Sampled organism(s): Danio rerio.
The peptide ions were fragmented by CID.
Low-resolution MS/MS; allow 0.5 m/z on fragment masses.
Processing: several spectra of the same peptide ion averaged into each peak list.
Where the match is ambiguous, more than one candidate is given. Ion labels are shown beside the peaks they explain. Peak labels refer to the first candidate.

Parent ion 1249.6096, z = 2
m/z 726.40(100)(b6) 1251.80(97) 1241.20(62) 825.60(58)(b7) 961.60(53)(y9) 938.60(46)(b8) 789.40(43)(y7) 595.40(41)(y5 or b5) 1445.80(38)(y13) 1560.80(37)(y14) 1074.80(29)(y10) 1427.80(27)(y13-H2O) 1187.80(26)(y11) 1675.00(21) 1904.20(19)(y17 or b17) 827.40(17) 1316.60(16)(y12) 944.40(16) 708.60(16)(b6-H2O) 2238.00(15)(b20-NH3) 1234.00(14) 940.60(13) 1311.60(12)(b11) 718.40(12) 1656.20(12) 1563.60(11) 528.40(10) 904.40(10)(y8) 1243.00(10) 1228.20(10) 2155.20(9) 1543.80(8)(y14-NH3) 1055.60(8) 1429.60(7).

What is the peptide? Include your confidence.
Q(pyro)IIEQMVIDEELLGDGHSYTPK [99%]

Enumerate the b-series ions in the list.
b6, b7, b8 and b11.

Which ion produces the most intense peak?
That peak, m/z 726.40, is b6: the first 6 residues (QIIEQM), charge 1+.